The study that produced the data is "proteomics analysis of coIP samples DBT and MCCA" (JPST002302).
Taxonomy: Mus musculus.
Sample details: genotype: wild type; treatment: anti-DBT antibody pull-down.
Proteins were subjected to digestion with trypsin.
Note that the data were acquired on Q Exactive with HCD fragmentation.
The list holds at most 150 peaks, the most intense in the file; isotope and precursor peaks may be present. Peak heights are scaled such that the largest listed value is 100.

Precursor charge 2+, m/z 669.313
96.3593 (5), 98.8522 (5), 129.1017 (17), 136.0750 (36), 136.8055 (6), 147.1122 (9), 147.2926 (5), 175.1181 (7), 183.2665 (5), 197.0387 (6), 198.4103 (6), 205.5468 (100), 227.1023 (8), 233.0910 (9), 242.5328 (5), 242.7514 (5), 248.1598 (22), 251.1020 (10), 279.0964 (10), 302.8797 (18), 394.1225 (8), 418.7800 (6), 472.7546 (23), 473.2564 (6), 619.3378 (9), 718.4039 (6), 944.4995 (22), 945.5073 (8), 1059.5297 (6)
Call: YDDPEVQKDTK
Posterior probability: 99%
Alternative assignments: none
Mods: none; Chemical formula: C57H88N14O23; Bonds covered: 6 of 10; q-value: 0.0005; Source protein: Stress-70 protein, mitochondrial (Hspa9, P38647); Residues: 128-138; Taxon: Mus musculus; Stretches of unproven order: Y1-D2, P4-E5, Q7-D9
Assignments:
mz,ion
136.0750,immonium Y
472.7546,y8++
944.4995,y8+
248.1598,y2+
129.1017,y1-H2O+
251.1020,a2+
279.0964,b2+
147.1122,y1+
619.3378,y5+
945.5073,y8+ iso1
394.1225,b3+
227.1023,internal PE
718.4039,y6+
1059.5297,y9+
473.2564,y8++ iso1